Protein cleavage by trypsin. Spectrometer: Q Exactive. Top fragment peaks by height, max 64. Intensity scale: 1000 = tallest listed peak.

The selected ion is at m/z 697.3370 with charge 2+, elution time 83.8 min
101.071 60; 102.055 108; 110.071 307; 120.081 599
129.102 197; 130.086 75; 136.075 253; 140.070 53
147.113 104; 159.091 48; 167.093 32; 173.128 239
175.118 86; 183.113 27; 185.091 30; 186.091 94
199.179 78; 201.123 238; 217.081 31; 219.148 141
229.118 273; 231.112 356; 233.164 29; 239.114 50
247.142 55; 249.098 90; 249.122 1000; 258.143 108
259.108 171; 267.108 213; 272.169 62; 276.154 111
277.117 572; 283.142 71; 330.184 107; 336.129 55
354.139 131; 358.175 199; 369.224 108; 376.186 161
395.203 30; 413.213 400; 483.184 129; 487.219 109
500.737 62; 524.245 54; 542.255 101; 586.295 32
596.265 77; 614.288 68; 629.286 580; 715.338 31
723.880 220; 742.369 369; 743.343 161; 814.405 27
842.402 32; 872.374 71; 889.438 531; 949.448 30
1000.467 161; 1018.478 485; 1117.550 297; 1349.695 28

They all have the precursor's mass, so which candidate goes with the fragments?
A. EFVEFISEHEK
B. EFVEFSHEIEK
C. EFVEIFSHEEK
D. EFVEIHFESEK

Answer: A
How many b and y ions does each candidate match? 11 for A, 8 for B, 9 for C and 7 for D.

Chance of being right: 0.99
Peak annotations:
mz,ion
147.11,y1
276.15,y2
413.21,y3
542.26,y4
629.29,y5
742.37,y6
889.44,y7
1018.48,y8
1117.55,y9
277.12,b2
376.19,b3
129.10,y1-18
130.09,y1-17
258.14,y2-18
395.20,y3-18
524.25,y4-18
1000.47,y8-18
500.74,y8-18(2+)
259.11,b2-18
358.18,b3-18
487.22,b4-18
102.06,a1
249.12,a2
173.13,internal IS-28
183.11,internal IS-18
201.12,internal IS
217.08,internal SE
219.15,internal FV-28
229.12,internal VE
239.11,internal EH-28
247.14,internal FV
249.10,internal EH-18
267.11,internal EH
336.13,internal SEH-18
354.14,internal SEH
483.18,internal SEHE
110.07,Imm-H
120.08,Imm-F